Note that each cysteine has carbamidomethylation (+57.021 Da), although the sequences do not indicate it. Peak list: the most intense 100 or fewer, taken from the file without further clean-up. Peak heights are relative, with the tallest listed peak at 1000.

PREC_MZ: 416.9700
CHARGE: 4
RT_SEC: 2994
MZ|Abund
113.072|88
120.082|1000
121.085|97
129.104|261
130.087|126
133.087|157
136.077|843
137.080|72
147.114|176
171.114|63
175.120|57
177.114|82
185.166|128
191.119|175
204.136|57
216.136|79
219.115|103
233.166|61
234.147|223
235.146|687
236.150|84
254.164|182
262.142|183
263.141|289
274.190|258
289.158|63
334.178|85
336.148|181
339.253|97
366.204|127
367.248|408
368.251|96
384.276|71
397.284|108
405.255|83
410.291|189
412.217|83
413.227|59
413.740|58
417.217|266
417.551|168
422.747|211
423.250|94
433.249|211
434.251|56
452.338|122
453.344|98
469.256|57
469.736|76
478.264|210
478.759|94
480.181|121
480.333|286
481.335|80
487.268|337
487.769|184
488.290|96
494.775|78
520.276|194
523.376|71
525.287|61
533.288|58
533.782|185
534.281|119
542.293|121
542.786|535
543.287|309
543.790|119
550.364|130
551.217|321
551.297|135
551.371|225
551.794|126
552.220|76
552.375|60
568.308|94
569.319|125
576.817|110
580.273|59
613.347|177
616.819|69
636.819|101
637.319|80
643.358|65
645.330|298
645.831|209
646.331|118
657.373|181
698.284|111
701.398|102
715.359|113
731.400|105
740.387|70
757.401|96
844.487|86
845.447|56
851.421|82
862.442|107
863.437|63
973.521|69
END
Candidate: YVLGMQELFRGHSK
Match confidence: 90%
Other contenders: -
Intensity explained: 52% | Protein: THO complex subunit 3 (THOC3, Q96J01) | Order not shown by the fragments: Y1-V2, F9-H12
Ion assignments:
m/z 120.08: imm(F)
m/z 121.09: imm(F)+i
m/z 129.10: y1-H2O
m/z 130.09: y1-NH3
m/z 136.08: imm(Y)
m/z 137.08: imm(Y)+i
m/z 147.11: y1
m/z 171.11: LG internal
m/z 216.14: y2-H2O
m/z 234.15: y2
m/z 235.15: a2
m/z 236.15: a2+i
m/z 263.14: b2
m/z 366.20: y6^2
m/z 405.26: a4
m/z 413.74: y7-H2O^2
m/z 422.75: y7^2
m/z 423.25: y7^2+i
m/z 433.25: b4
m/z 434.25: b4+i
m/z 478.26: y8-H2O^2
m/z 478.76: y8-NH3^2
m/z 487.27: y8^2
m/z 487.77: y8^2+i
m/z 542.29: y9-H2O^2
m/z 542.79: y9-NH3^2
m/z 543.29: y9-NH3^2+i
m/z 543.79: y9-NH3^2+2i
m/z 551.30: y9^2
m/z 551.79: y9^2+i
m/z 616.82: y10^2
m/z 636.82: y11-NH3^2
m/z 637.32: y11-NH3^2+i
m/z 645.33: y11^2
m/z 645.83: y11^2+i
m/z 646.33: y11^2+2i
m/z 731.40: y6
m/z 844.49: y7
m/z 973.52: y8

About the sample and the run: The sample was obtained from Homo sapiens. The sample was digested using trypsin. The method of fragmentation was HCD.